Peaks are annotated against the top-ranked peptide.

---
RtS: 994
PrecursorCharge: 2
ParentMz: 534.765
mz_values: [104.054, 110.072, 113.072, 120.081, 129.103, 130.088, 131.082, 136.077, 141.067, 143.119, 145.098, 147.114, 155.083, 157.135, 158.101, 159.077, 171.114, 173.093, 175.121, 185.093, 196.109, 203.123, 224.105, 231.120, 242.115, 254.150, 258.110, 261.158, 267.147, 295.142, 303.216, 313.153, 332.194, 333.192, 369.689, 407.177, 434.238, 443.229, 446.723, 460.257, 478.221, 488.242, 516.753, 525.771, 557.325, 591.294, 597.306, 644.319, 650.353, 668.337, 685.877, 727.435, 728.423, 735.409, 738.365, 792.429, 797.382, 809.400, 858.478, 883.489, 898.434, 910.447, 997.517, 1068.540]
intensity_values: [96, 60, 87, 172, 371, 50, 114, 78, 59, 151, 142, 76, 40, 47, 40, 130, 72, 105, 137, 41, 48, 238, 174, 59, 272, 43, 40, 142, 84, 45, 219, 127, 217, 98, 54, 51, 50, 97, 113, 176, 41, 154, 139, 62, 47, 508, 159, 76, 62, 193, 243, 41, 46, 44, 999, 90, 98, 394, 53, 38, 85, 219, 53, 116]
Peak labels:
y1 +K 147.114
y3 +GG 261.158
y4 +A 332.194
y5 +Q 460.257
y6 +M 591.294
y7 +F 738.365
y7(2+) 369.689
y8 +A 809.400
y9 +T 910.447
b2 +GT 159.077
y1-18 129.103
y1-17 130.088
y5-17 443.229
y9-18(2+) 446.723
b2-18 141.067
b3-18 242.115
b4-18 313.153
a2 131.082
int TA-28 145.098
int TA-18 155.083
int TA 173.093
int FMQ 407.177
imm(M) 104.054
imm(F) 120.081
Peptide candidates: {"GTTAFMQAGGK": 0.99}
Chemical formula: C45H73N13O15S
Calculated monoisotopic mass: 1067.5070 Da
Cleavages seen: 8 of 10
Protein: DNA mismatch repair protein MutT (C3Y92_02850, A0A4P6HGN0)
Likely also present: GLTEAYTTGR, 2+, precursor 534.77. Ions: b2 171.114, y1 175.121, y3 333.192, y4 434.238, y5 597.306, y6 668.337, y7 797.382, y8 898.434

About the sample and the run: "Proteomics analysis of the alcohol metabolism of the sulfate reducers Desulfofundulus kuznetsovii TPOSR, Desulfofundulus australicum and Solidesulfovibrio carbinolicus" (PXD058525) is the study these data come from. Experimental condition: material: cells; genotype: wild type; treatment: electron donor: methanol; dose: 20 mM; medium: sulfate basal medium with cobalt and vitamin B12; time: mid-exponential phase. Enzyme: trypsin. Acquired on Orbitrap Exploris 480 with HCD.